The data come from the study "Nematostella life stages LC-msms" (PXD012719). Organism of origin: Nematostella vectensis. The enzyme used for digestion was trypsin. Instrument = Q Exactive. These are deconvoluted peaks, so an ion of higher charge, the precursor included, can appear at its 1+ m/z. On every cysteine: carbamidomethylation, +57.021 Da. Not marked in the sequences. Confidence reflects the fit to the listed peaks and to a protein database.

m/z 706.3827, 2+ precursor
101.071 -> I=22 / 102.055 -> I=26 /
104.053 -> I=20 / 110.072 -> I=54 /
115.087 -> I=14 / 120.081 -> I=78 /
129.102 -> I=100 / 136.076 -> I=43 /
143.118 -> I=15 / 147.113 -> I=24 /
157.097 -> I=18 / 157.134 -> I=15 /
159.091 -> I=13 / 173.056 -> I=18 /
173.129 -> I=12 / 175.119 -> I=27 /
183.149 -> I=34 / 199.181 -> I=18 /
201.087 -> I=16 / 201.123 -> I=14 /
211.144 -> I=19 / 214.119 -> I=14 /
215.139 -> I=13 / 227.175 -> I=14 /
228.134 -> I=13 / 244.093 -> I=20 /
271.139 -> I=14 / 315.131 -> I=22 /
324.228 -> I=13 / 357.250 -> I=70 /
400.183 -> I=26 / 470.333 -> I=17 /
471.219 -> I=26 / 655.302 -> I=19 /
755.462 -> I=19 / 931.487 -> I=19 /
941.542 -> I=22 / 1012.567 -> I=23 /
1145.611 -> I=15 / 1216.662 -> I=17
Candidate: [+43.0058]-LGGEAWAVDIPLK
How sure: fairly confident
Modified residues: carbamylation on the N-terminus | Calculated monoisotopic mass: 1410.7507 Da | Mass error: +0.1 ppm | Intensity explained: 45% | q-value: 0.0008 | Measured neutral mass: 1410.751 Da | Order not fixed by the main ion series: A7-D9, P11-L12
Fragment matches: 129.102 (a(1)); 357.250 (y(3)); 102.055 (imm(E)); 400.183 (b(4)); 471.219 (b(5)); 147.113 (y(1)); 941.542 (y(8)); 315.131 (GGEA internal); 244.093 (GGE internal); 755.462 (y(7)); 157.097 (b(1)); 470.333 (y(4)); 214.119 (b(2)); 271.139 (b(3)); 159.091 (imm(W)); 324.228 (IPL internal)